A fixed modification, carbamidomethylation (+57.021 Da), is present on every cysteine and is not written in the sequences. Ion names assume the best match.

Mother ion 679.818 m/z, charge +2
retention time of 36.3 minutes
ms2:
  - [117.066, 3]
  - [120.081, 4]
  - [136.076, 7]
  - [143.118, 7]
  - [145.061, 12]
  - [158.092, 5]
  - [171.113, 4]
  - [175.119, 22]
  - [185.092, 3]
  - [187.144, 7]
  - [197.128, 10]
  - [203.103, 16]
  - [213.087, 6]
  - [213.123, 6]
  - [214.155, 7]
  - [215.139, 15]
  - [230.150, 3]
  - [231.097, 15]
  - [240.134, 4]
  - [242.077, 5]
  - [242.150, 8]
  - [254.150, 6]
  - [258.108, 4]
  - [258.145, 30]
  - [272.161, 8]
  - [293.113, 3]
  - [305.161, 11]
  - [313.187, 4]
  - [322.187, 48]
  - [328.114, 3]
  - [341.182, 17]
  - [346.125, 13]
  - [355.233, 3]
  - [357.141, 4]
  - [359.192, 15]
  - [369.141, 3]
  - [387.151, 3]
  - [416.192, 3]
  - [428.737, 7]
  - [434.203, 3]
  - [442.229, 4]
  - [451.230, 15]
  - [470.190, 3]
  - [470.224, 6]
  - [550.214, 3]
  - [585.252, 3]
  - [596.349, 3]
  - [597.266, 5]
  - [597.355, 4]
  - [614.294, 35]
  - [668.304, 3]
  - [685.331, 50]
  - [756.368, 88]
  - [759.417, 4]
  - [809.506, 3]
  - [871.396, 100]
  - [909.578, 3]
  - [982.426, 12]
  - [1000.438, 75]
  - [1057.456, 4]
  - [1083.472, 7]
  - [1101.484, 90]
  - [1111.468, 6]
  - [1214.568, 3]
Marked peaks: {"y1 +R": 175.12, "y2 +F": 322.19, "y3 +E": 451.23, "y4 +Y": 614.29, "y5 +A": 685.33, "y6 +A": 756.37, "y7 +D": 871.40, "y8 +E": 1000.44, "y9 +T": 1101.48, "y10 +L": 1214.57, "b2 +SG": 145.06, "b3 +L": 258.15, "b4 +T": 359.19, "y1-NH3": 158.09, "y2-NH3": 305.16, "y3-NH3": 434.20, "y4-NH3": 597.27, "y5-NH3": 668.30, "y8-H2O": 982.43, "y9-H2O": 1083.47, "b3-H2O": 240.13, "b4-H2O": 341.18, "b5-H2O": 470.22, "b6-H2O": 585.25, "a2": 117.07, "a3": 230.15, "GL-CO internal": 143.12, "GL internal": 171.11, "LT-CO internal": 187.14, "LT-H2O internal": 197.13, "TE-CO internal": 203.10, "TE-H2O internal": 213.09, "LT internal": 215.14, "TE internal": 231.10, "GLT-H2O internal": 254.15, "DAA internal": 258.11, "GLT internal": 272.16, "YE internal": 293.11, "TED-H2O internal": 328.11, "TED internal": 346.13, "EDAA internal": 387.15, "immonium F": 120.08, "immonium Y": 136.08}
Matches:
1. SGLTEDAAYEFR | firm
PTMs: none; Calculated monoisotopic mass: 1357.6150 Da; Explained intensity: 90%; Bond coverage: 10 of 11; Protein match: Titin (TTN, Q8WZ42); Protein positions: 22346-22357; Organism: Homo sapiens; Precursor neutral mass: 1357.621 Da; Stretches of unproven order: S1-G2

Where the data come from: The origin of the sample is Homo sapiens. Sample details: clinical group: histologically normal; time: adult; material: heart; extract: basic reversed-phase peptide fractionation; method: basic reversed-phase fractionation, LTQ Orbitrap Velos; fraction: 10. Acquired with HCD fragmentation.